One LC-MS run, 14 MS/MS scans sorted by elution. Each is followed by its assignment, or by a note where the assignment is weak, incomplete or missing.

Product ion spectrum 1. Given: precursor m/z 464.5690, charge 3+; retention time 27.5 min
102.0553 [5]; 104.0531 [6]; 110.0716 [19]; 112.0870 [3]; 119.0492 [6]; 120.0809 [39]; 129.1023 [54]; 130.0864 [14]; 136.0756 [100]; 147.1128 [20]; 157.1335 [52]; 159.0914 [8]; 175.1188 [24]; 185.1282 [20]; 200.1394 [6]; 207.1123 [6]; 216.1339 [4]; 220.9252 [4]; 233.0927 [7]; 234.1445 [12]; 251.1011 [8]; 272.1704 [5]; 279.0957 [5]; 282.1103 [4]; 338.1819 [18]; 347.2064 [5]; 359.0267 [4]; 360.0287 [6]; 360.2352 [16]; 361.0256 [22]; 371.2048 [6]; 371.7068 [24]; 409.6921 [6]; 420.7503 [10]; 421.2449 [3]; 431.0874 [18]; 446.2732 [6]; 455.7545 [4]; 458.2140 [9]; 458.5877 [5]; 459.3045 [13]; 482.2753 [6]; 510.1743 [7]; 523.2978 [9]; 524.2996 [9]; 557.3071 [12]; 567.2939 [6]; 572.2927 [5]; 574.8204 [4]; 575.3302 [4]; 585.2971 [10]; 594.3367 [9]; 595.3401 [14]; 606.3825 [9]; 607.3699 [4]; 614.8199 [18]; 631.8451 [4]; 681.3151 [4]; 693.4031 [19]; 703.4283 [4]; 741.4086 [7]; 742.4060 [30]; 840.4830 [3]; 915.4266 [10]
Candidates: {"YDSWHKEVLSK": "firm"}
Monoisotopic mass: 1390.6881 Da
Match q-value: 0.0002
Fragment assignments:
102.0553	imm E
110.0716	imm H
129.1023	y1-H2O
130.0864	y1-NH3
136.0756	imm Y
147.1128	y1
159.0914	imm W
216.1339	y2-H2O
234.1445	y2
251.1011	a2
279.0957	b2
420.7503	y7++
557.3071	y9++
575.3302	y5
614.8199	y10++
703.4283	y6
840.4830	y7

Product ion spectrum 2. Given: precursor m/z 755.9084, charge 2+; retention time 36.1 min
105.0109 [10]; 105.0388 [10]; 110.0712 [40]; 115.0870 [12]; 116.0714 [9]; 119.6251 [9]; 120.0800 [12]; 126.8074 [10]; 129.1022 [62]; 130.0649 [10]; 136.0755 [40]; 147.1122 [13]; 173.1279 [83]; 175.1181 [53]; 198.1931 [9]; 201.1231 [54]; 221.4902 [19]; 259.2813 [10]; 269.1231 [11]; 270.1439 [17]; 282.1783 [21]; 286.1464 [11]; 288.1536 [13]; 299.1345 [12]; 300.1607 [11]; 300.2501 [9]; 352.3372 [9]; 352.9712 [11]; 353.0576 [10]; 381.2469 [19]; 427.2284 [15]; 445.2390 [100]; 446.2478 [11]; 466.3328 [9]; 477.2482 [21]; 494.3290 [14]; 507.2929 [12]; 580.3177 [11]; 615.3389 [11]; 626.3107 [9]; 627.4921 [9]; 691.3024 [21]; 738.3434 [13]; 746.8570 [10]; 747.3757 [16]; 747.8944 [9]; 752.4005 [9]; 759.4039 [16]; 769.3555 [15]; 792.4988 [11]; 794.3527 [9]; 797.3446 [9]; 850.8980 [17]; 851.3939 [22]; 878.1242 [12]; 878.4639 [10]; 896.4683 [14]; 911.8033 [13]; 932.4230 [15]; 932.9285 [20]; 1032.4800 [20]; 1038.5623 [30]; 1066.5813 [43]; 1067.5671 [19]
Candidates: {"NRELFVHGLPGSGK": "good"}
Monoisotopic mass: 1509.8052 Da
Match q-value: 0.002
Fragment assignments:
110.0712	imm H
120.0800	imm F
129.1022	y1-H2O
147.1122	y1
299.1345	int(PGSG)
427.2284	y5-H2O
445.2390	y5
477.2482	b8++
615.3389	y7
752.4005	y8
759.4039	b6
878.4639	b7-H2O
896.4683	b7
1066.5813	b9

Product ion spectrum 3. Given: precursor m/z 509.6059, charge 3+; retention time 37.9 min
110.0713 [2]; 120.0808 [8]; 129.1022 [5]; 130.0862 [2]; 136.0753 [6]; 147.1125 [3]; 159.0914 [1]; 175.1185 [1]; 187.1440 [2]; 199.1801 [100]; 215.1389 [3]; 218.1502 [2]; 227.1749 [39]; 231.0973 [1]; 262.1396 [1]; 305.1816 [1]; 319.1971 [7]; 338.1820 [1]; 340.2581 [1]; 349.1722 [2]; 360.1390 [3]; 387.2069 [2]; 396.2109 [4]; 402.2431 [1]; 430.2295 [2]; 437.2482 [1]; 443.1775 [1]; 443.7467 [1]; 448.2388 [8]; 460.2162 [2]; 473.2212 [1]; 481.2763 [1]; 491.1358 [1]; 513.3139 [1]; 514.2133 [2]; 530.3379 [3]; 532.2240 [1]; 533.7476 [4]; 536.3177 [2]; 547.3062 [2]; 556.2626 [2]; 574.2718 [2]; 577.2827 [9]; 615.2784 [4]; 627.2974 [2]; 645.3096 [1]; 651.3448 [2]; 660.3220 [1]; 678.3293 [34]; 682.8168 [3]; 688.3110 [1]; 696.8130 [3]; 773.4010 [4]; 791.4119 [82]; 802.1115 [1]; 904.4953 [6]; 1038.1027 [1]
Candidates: {"ISHVVVEDTVVSDK": "good"}
Monoisotopic mass: 1525.7988 Da
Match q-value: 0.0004
Fragment assignments:
110.0713	imm H
129.1022	y1-H2O
130.0862	y1-NH3
147.1125	y1
262.1396	y2
338.1820	b3
349.1722	y3
430.2295	y4-H2O
437.2482	b4
448.2388	y4
536.3177	b5
547.3062	y5

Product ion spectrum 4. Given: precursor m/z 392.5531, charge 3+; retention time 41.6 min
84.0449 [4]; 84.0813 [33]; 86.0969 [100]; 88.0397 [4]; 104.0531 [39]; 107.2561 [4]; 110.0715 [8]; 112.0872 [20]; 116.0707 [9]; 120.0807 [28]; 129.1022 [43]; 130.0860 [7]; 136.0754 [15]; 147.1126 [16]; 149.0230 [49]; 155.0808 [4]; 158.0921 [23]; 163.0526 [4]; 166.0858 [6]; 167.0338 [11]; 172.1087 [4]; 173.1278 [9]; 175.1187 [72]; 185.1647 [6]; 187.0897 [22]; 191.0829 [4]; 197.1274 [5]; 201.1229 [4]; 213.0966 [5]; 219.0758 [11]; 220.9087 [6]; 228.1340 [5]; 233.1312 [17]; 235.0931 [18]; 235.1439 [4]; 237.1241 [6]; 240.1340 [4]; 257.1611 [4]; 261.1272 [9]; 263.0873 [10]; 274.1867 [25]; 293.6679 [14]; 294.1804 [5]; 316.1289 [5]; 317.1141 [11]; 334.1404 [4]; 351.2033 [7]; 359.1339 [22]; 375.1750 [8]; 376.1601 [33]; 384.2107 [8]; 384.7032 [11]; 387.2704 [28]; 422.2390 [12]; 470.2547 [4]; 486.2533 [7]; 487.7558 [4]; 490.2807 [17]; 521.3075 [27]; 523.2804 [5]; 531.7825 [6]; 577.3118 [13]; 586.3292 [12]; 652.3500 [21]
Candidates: {"IKELDSCLVR": "firm"}
Monoisotopic mass: 1174.6380 Da
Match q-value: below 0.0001
Fragment assignments:
84.0449	imm E-H2O
84.0813	imm K-NH3
86.0969	imm L/I
88.0397	imm D
112.0872	imm R-NH3
158.0921	y1-NH3
175.1187	y1
257.1611	y2-NH3
274.1867	y2
387.2704	y3
486.2533	int(KELD)
490.2807	y4
531.7825	y9++
577.3118	y5
Another precursor seems to contribute: MMVAGFK, charge 2, m/z 392.20; its peaks: y1 147.1126, b2 263.0873, y2 294.1804, y3 351.2033, y4 422.2390, y5 521.3075, y6 652.3500

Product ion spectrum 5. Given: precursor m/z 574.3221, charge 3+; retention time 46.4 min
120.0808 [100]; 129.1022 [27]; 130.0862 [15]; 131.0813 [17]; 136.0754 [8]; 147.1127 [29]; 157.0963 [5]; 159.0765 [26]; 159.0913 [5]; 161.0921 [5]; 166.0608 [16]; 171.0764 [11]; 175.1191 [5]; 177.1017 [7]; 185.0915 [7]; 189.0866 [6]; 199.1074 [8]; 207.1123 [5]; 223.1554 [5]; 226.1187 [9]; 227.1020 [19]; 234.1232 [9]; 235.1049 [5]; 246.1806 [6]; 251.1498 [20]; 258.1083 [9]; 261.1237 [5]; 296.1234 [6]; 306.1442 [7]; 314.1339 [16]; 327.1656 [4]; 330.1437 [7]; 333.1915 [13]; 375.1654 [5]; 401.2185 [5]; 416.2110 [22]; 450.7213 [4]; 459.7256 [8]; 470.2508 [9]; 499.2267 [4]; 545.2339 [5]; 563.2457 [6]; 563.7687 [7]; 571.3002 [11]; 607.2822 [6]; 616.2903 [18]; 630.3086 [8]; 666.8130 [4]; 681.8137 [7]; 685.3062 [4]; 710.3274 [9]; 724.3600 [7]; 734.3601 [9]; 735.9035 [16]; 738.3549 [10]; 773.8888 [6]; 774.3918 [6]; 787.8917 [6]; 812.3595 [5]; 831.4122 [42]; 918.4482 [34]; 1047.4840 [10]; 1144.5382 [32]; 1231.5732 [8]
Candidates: {"IHPQTIIAGWREATK": "tentative"}
Fragment assignments:
129.1022	y1-H2O
130.0862	y1-NH3
147.1127	y1
159.0913	imm W
223.1554	a2
251.1498	b2
735.9035	y13++

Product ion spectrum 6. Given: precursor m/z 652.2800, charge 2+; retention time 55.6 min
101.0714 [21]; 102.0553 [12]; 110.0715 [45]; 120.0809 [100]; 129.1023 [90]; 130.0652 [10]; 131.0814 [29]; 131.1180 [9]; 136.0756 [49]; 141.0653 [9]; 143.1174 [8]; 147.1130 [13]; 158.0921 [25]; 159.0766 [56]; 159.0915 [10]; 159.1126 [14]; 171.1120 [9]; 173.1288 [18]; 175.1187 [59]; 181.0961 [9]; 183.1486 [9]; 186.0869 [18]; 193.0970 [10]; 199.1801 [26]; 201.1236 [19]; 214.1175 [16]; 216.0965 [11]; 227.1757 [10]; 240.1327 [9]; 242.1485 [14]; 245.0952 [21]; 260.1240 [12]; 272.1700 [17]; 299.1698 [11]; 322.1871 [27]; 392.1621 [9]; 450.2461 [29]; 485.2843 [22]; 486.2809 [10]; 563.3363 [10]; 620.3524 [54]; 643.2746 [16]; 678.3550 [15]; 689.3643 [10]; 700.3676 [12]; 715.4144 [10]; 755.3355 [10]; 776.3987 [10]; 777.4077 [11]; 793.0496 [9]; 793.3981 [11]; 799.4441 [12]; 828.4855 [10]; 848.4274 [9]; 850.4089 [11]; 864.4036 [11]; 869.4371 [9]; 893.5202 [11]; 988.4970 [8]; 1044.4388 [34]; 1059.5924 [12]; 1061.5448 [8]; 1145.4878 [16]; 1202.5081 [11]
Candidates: {"GTTECSGCFRSR": "good"}
Monoisotopic mass: 1302.5445 Da
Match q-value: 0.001
Fragment assignments:
102.0553	imm E
120.0809	imm F
131.0814	a2
141.0653	b2-H2O
158.0921	y1-NH3
159.0766	b2
175.1187	y1
260.1240	b3
643.2746	parent-H2O++
1044.4388	y9
1145.4878	y10

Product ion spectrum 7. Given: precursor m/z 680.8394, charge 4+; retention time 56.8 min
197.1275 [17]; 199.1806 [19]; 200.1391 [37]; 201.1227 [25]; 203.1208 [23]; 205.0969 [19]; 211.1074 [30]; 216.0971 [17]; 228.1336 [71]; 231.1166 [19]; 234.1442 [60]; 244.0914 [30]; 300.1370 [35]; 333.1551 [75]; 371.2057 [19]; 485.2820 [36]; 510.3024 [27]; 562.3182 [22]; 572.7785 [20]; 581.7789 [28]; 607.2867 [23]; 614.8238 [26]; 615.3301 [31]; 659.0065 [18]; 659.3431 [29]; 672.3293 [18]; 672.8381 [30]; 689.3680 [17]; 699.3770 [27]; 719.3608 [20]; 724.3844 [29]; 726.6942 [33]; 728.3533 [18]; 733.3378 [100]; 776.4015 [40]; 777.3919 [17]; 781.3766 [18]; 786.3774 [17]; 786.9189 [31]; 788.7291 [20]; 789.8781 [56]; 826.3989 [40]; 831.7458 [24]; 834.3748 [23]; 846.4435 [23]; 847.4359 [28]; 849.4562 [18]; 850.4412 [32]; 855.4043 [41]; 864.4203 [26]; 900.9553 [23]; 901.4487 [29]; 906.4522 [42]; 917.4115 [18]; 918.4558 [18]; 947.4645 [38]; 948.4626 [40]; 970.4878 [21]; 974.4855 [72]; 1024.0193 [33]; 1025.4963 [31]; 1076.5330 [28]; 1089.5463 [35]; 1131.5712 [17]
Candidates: {"LNESVMVFTKDQTEKEIDEIHSK": "firm"}
Monoisotopic mass: 2719.3375 Da
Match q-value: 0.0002
Fragment assignments:
200.1391	a2
211.1074	b2-NH3
228.1336	b2
234.1442	y2
371.2057	y3
726.6942	y18+++
728.3533	y6
786.3774	y13++
788.7291	y20+++
831.7458	y21+++
850.4412	y14++
900.9553	y15++
970.4878	y8
974.4855	y16++
1024.0193	y17++
1089.5463	y18++
1131.5712	b10-H2O
Another precursor seems to contribute: FGQMLGSNMTEFHSQISK, charge 3, m/z 681.32; its peaks: b2 205.0969, b3 333.1551, y5 562.3182, y6 699.3770, y7 846.4435, y9 1076.5330

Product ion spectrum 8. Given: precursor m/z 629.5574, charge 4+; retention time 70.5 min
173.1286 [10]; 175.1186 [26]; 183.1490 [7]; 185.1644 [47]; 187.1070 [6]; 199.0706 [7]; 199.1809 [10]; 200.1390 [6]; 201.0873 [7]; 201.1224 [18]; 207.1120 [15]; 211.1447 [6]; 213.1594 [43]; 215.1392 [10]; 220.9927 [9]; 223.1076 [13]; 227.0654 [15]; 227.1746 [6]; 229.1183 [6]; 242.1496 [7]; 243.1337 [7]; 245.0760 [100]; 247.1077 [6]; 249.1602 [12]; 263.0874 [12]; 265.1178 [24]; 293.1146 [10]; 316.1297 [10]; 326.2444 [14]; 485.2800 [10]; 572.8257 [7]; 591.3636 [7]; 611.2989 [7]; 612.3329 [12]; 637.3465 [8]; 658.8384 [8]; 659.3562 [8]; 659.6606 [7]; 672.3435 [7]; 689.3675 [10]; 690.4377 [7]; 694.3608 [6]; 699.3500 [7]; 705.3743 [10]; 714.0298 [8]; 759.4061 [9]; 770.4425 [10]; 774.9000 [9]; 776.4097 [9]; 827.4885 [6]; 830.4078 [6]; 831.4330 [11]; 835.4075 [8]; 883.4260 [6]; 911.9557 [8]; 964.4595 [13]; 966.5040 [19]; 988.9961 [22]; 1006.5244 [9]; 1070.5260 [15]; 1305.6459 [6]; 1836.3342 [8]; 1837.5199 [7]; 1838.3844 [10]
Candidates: {"VLLQHVHEGYEKDLWEYIED": "firm"}
Monoisotopic mass: 2514.2067 Da
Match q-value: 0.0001
Fragment assignments:
185.1644	a2
213.1594	b2
245.0760	y2-H2O
263.0874	y2
326.2444	b3
591.3636	b5
659.6606	b16+++
690.4377	b6
714.0298	b17+++
774.9000	b13++
827.4885	b7
831.4330	b14++
988.9961	b16++
1070.5260	b17++
1305.6459	b11

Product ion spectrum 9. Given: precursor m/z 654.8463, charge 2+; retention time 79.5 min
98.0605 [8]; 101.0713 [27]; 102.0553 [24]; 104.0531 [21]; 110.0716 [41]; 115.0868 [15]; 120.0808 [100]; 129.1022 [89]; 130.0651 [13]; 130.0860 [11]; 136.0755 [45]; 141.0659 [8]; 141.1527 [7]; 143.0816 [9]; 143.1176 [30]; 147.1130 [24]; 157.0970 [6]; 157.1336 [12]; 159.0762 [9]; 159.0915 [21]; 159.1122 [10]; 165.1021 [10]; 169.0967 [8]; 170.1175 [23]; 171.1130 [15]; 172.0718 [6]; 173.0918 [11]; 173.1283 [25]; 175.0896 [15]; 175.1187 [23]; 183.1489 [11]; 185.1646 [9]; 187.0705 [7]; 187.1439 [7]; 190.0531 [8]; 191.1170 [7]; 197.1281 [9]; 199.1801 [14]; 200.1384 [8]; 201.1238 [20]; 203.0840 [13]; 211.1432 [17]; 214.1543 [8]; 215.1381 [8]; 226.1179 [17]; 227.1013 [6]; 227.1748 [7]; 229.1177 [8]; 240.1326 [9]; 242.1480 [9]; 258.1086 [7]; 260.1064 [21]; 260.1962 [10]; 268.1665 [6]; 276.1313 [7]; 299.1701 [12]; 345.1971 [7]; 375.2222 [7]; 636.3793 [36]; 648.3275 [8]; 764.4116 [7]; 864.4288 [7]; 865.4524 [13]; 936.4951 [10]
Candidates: {"VCGLATFEIDLK": "firm"}
Monoisotopic mass: 1307.6795 Da
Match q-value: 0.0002
Fragment assignments:
102.0553	imm E
120.0808	imm F
129.1022	y1-H2O
130.0860	y1-NH3
147.1130	y1
175.0896	a2
203.0840	b2
242.1480	int(GLA)
260.1064	b3
260.1962	y2
375.2222	y3
764.4116	y6
865.4524	y7
936.4951	y8

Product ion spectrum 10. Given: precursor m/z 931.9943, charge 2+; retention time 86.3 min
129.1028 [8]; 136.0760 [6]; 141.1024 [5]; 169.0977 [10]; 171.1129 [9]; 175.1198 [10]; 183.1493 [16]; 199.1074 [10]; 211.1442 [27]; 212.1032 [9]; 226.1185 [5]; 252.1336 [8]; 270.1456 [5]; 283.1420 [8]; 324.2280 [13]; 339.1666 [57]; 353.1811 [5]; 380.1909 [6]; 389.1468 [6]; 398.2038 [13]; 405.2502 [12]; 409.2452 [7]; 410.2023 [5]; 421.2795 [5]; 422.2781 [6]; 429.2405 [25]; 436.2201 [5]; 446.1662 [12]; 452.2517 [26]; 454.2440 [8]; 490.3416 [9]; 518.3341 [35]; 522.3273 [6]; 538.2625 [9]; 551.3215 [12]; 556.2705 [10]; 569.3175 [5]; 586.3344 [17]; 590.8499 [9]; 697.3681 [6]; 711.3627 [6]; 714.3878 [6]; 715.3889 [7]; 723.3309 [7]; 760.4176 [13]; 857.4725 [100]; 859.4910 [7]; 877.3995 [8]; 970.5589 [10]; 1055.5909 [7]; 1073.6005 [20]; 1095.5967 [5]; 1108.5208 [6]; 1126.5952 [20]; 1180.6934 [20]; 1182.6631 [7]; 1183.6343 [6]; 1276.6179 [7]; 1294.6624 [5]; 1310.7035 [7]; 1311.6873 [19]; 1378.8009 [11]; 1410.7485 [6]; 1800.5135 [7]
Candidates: {"GLLEGDYEVVVSTGVLGR": "tentative"}
Fragment assignments:
136.0760	imm Y
171.1129	b2
175.1198	y1
452.2517	b5-H2O
697.3681	y13++
877.3995	b8

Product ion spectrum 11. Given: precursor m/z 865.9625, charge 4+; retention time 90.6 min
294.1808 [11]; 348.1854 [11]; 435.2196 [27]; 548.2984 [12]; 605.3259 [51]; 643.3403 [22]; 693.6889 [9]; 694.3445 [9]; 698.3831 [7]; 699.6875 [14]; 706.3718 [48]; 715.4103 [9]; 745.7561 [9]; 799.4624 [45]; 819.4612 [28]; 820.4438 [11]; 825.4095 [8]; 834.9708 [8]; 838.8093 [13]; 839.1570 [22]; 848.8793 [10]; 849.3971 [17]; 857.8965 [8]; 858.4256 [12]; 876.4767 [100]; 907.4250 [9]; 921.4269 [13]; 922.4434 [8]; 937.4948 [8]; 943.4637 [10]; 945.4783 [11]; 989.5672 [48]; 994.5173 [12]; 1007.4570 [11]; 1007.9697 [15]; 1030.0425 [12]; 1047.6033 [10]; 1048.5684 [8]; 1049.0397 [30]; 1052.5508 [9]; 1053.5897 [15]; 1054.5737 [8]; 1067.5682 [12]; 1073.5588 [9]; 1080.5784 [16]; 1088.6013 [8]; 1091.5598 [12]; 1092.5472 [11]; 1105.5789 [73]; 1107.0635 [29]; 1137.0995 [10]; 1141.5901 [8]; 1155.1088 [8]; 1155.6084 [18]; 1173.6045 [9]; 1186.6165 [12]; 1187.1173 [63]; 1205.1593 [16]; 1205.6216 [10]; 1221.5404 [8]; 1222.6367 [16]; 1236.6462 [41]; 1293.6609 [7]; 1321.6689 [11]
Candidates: {"M(+15.99)LGNLLRPPYERPELPTCLYVIGLTGISGSGK": "good"}
Monoisotopic mass: 3459.8258 Da
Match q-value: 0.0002
Fragment assignments:
348.1854	y4
435.2196	y5
548.2984	y6
605.3259	y7
699.6875	b18+++
706.3718	y8
819.4612	y9
876.4767	y10
989.5672	y11
994.5173	y20-NH3++
1048.5684	y29+++
1049.0397	b18++
1067.5682	y30+++
1105.5789	b19++
1137.0995	y22-NH3++
1187.1173	b20++
1236.6462	b21++
1321.6689	b23++

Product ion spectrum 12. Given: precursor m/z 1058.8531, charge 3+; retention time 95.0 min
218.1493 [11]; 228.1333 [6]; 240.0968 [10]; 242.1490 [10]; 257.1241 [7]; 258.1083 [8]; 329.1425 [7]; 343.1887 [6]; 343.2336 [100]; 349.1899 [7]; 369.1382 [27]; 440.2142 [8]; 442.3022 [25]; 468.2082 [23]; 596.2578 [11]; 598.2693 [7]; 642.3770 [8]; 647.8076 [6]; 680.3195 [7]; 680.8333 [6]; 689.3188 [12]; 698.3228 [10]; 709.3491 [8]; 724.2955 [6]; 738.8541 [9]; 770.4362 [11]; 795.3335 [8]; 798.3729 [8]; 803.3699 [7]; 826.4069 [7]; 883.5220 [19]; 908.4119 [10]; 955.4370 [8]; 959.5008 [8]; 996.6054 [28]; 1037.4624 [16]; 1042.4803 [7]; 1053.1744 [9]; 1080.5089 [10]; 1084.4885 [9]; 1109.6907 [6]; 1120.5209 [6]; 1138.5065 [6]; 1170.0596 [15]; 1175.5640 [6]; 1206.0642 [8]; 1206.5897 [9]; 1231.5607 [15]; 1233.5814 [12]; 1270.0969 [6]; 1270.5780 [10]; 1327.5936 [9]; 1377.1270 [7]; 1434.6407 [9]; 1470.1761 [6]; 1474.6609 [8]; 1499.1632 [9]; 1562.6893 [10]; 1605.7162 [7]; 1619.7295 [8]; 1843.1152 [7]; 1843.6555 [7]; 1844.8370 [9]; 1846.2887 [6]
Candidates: {"(-17.03)-QQEVQLKQQLSLYMDKFEEFQTTMAK": "firm"}
Monoisotopic mass: 3173.5413 Da
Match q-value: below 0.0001
Fragment assignments:
218.1493	y2
240.0968	b2
349.1899	y3
369.1382	b3
440.2142	a4
468.2082	b4
596.2578	b5
680.3195	y11++
709.3491	b6
803.3699	y13++
826.4069	y7
955.4370	y8
1053.1744	parent-NH3+++
1084.4885	y9
1231.5607	y10
1233.5814	y20++
1470.1761	b24-H2O++
1474.6609	y12
1605.7162	y13

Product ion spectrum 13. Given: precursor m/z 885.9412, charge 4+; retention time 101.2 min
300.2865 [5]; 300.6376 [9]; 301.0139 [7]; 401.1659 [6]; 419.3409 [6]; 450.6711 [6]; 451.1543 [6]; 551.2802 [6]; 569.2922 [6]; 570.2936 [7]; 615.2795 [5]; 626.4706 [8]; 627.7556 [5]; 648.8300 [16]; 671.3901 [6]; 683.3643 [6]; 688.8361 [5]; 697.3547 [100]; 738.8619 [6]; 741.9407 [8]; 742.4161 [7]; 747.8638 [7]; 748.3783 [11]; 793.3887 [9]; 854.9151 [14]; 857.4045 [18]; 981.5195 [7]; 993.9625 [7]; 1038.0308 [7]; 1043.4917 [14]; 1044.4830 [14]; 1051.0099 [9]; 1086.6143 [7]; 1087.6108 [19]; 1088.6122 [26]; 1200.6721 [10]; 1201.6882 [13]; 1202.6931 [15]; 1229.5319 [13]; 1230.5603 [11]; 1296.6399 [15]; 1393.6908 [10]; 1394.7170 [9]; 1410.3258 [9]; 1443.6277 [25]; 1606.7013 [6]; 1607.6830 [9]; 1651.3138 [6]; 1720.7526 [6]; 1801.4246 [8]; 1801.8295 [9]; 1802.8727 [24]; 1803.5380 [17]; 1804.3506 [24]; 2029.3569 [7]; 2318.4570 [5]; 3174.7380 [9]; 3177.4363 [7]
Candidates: {"(-17.03)-QFLRDVDWGEVDYLIVDTPPGTSDEHLSVVR": "good"}
Monoisotopic mass: 3539.7209 Da
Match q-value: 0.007
Fragment assignments:
401.1659	int(GEVD)
570.2936	y16+++
615.2795	b10++
648.8300	y12++
688.8361	y13-NH3++
697.3547	y13++
738.8619	y14-H2O++
747.8638	y14++
854.9151	y16++
857.4045	b7
1043.4917	b8
1229.5319	b10
1296.6399	y12
1393.6908	y13
1443.6277	b12
1606.7013	b13

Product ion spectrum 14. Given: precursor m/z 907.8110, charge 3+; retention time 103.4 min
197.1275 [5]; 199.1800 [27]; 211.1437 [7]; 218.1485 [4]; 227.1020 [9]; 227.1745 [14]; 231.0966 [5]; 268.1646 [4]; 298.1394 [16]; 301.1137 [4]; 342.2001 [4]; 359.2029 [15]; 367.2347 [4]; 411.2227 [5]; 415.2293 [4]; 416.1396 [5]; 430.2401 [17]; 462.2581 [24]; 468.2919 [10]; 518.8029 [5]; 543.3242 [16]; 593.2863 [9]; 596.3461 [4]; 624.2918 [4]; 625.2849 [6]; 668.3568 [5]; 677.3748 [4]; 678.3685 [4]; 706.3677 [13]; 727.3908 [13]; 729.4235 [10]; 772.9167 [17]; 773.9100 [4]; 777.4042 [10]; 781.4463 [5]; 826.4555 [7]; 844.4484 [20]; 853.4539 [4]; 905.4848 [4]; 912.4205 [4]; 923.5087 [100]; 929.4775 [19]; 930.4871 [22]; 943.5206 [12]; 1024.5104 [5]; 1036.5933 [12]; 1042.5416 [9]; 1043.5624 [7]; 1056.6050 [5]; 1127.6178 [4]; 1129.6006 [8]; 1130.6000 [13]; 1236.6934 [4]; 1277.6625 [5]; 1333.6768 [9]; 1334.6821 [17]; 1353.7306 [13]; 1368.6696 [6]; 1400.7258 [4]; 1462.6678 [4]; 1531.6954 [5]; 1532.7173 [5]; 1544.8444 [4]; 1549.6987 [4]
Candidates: {"EAPGSLLLCSAPSAAPEALVDSVIAPSR": "good"}
Monoisotopic mass: 2720.4055 Da
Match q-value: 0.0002
Fragment assignments:
298.1394	b3
359.2029	y3
411.2227	int(PEAL)
430.2401	y4
543.3242	y5
668.3568	b7
677.3748	y13++
729.4235	y7
781.4463	b8
844.4484	y8
943.5206	y9
1024.5104	b11-H2O
1056.6050	y10
1353.7306	y13
1368.6696	b15

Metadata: The sample is from Homo sapiens. The study asks which proteins interact with the previously uncharacterised protein CYYR1. HEK293 cells were transfected with GFP-CYYR1 or GFP alone, and lysates were purified on GFP-Trap resin and compared by label-free quantitative proteomics, with five biological replicates per condition. GFP-Trap pull-down from transfected HEK293 lysates, on-bead trypsin/LysC digestion, C18 StageTip desalting; nanoLC (50 cm C18, 91 min gradient) on Q Exactive HF-X, data-dependent top-20 HCD, label-free quantification. Sample details: strain: HEK293; material: cell lysate; extract: GFP-Trap affinity pull-down. The enzyme used for digestion was trypsin. The peptide ions were fragmented by HCD; the mass spectrometer was Q Exactive HF-X.